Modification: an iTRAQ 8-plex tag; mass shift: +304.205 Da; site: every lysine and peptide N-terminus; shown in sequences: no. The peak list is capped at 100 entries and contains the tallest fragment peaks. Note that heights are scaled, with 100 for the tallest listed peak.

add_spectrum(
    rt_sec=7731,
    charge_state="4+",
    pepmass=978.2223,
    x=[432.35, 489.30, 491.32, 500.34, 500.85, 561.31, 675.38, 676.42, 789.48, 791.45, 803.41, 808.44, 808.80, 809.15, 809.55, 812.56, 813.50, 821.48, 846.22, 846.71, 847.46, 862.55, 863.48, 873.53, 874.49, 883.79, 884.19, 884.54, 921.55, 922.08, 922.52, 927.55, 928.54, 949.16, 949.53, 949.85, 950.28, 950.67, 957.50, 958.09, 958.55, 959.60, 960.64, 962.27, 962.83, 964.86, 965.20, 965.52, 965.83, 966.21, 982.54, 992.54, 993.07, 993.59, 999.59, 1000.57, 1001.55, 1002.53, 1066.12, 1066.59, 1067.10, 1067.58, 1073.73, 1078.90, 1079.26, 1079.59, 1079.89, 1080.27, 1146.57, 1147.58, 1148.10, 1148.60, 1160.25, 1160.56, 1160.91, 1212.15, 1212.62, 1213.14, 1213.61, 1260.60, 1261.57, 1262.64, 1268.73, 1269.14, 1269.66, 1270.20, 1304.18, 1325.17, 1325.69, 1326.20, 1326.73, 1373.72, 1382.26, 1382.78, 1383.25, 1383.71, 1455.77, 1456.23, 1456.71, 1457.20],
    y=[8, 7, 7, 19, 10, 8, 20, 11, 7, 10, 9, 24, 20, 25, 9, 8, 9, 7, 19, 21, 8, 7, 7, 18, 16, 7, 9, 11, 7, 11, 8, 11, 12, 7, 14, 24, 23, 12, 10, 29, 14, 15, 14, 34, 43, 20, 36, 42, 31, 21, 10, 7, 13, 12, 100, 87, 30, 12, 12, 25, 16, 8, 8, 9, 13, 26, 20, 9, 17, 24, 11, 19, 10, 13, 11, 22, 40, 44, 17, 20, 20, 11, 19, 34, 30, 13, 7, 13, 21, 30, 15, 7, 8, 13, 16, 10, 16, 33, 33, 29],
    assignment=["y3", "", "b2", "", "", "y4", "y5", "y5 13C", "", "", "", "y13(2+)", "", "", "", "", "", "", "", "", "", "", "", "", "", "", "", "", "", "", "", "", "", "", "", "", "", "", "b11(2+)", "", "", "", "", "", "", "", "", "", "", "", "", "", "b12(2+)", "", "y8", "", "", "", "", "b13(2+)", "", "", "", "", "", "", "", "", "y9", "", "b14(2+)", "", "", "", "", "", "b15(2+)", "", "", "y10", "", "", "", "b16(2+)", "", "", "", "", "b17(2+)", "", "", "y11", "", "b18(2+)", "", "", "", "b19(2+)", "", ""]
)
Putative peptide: ADNNFN[+0.9840]KEQQN[+0.9840]AFYEILNM[+15.9949]PNLNEEQR
Estimated probability: 10%
Alternative assignments: ADNN[+0.9840]FNKEQQN[+0.9840]AFYEILNM[+15.9949]PNLNEEQR (confidence 10%); ADN[+0.9840]NFNKEQQN[+0.9840]AFYEILNM[+15.9949]PNLNEEQR (confidence 5%); ADNN[+0.9840]FN[+0.9840]KEQQNAFYEILNM[+15.9949]PNLNEEQR (confidence 5%); another sequence or form (confidence 70%)
Localization is not certain.

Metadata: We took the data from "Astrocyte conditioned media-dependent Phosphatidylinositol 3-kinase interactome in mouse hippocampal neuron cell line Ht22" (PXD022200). Material from Mus musculus was analysed. Conditions of this sample: strain: Ht22; material: cells; extract: PI3K p85 immunoprecipitate; mixed channels: astrocyte conditioned media x3, cell-free media x3, blocking-peptide negative control. The peptides come from proteins digested with trypsin. Instrument and fragmentation method: Orbitrap Fusion, CID. Expect fragment mass errors of up to 0.5 m/z.